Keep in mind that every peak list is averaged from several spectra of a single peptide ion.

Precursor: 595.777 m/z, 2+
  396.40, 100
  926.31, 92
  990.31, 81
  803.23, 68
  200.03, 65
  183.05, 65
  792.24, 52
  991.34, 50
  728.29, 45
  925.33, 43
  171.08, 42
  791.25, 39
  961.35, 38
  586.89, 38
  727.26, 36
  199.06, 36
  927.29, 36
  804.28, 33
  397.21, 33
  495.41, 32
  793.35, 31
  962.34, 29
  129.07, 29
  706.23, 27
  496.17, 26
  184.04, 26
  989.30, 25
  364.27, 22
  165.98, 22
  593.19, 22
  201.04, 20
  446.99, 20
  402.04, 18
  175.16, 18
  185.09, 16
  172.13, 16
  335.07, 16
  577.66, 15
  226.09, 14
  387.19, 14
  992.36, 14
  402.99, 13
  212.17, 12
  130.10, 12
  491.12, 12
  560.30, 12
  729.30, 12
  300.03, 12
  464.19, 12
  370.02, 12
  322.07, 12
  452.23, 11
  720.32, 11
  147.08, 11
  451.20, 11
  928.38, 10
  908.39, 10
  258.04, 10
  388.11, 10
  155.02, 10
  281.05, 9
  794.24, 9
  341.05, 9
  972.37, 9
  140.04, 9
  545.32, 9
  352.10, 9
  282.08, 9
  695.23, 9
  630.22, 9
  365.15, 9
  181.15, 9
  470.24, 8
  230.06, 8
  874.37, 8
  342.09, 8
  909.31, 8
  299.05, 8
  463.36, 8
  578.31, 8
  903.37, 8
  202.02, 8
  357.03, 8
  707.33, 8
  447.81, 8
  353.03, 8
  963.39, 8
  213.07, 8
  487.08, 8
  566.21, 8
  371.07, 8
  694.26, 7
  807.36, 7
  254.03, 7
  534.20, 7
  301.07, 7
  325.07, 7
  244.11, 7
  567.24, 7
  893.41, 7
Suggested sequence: QTSAPIEEC(cam)R (confidence 99%)
PTMs: carbamidomethylation on C9
Molecular formula: C47H79N15O19S
Intensity explained: 20%
Backbone bonds with an ion: 8 of 9
Residues whose order the peaks leave open: Q1-T2
What each peak is: 175.16 -> y1, 212.17 -> b2-H2O, 230.06 -> b2, 299.05 -> b3-H2O, 300.03 -> b3-NH3, 335.07 -> y2, 370.02 -> b4-H2O, 464.19 -> y3, 586.89 -> p-H2O^2, 593.19 -> y4, 706.23 -> y5, 707.33 -> y5+i, 727.26 -> b7, 803.23 -> y6, 804.28 -> y6+i, 874.37 -> y7, 961.35 -> y8, 962.34 -> y8+i

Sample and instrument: The sample was obtained from Zea mays. Peptides were fragmented with HCD. The fragment scans are low resolution (about ±0.5 m/z).